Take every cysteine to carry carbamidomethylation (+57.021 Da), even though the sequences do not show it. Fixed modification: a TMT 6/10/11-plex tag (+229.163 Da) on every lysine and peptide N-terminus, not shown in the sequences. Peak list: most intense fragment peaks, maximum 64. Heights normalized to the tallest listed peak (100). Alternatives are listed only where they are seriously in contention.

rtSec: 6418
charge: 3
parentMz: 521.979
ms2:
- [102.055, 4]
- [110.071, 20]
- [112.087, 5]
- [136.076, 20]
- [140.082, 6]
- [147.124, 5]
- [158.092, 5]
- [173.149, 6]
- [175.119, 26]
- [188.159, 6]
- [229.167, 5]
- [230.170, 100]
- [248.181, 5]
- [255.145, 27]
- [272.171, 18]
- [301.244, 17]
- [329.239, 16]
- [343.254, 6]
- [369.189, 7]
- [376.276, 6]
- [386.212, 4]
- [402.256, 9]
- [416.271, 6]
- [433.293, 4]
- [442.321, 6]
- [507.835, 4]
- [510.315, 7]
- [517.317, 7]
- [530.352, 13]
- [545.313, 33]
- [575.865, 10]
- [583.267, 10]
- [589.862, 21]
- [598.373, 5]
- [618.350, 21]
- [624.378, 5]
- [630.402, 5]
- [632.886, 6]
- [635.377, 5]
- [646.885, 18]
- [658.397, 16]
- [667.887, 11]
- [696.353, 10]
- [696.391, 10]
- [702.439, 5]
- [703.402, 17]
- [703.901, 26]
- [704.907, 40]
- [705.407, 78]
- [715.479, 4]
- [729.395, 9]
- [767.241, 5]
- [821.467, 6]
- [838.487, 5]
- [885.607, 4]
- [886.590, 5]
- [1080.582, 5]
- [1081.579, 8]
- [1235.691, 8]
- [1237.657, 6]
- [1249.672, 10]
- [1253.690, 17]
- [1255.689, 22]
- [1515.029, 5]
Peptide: VSELYKNPR
Confidence in the match: 0.99
Modifications: only the fixed ones; Elemental formula: C65[13C]8H120N16[15N]2O19; Share of listed intensity explained: 48%; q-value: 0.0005; Source protein: Glycogen phosphorylase, muscle form (Pygm, Q9WUB3); Protein's organism: Mus musculus; Measured neutral mass: 1562.915 Da; Order taken from the database: none
Ion assignments: y1 = 175.12 | y2 = 272.17 | y3 = 386.21 | y6(2+) = 510.32 | y8 = 1235.69 | y8(2+) = 618.35 | b1 = 329.24 | b2 = 416.27 | b3 = 545.31 | b4 = 658.40 | b5 = 821.47 | b6(2+) = 589.86 | b7(2+) = 646.89 | y1-NH3 = 158.09 | y2-NH3 = 255.15 | y3-NH3 = 369.19 | a1 = 301.24 | a3 = 517.32 | a4 = 630.40 | internal-YKN = 635.38 | imm. E = 102.06 | imm. R-NH3 = 112.09 | imm. Y = 136.08 | cleaved tag = 230.17

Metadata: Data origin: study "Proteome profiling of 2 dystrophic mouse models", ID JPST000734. The sample comes from Mus musculus. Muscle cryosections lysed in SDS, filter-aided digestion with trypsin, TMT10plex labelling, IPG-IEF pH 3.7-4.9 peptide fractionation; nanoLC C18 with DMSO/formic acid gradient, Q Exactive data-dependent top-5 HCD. Enzyme used for proteolysis: trypsin. Setup: Q Exactive, HCD.